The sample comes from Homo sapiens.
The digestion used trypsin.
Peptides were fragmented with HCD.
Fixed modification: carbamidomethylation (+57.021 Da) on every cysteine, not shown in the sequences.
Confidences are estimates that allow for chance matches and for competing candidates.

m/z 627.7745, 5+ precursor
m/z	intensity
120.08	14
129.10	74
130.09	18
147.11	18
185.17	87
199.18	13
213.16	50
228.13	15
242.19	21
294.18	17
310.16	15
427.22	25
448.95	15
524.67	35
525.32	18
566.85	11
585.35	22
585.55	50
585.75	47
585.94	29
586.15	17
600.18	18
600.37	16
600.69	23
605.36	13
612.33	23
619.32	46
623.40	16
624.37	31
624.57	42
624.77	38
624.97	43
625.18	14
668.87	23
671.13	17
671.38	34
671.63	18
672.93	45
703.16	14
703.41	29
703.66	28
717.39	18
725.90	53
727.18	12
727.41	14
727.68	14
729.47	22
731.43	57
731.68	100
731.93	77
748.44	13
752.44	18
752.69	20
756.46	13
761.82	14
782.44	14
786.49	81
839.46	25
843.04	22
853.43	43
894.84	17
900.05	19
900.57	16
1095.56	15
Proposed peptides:
- LVLKAKGIRHEVININLKNKPEWFFK - 0.90
Modifications: none
Elemental formula: C149H240N40O34
Error: +2.6 ppm
Explained intensity: 61%
Bond coverage: 12 of 25
Source protein: Glutathione S-transferase omega-1 (GSTO1, P78417)
Species: Homo sapiens
Peak identities: 120.08 is imm. F, 129.10 is y1-18, 130.09 is y1-17, 147.11 is y1, 185.17 is a2, 213.16 is b2, 228.13 is int IN, 242.19 is int LK, 294.18 is y2, 427.22 is y6^2+, 448.95 is b12^3+, 524.67 is b14^3+, 585.35 is y24^5+, 585.55 is y24^5+ M+1, 585.75 is y24^5+ M+2, 585.94 is y24^5+ M+3, 600.37 is b16^3+, 612.33 is y9^2+, 623.40 is b11^2+, 624.37 is precursor-17^5+, 624.57 is precursor-17^5+ M+1, 624.77 is precursor-17^5+ M+2, 624.97 is precursor-17^5+ M+3, 668.87 is y10^2+, 672.93 is b12^2+, 717.39 is y11-17^2+, 725.90 is y11^2+, 729.47 is b13^2+, 782.44 is y12^2+, 786.49 is b14^2+, 839.46 is y13^2+, 843.04 is b15^2+, 853.43 is y6, 900.05 is b16^2+, 1095.56 is y8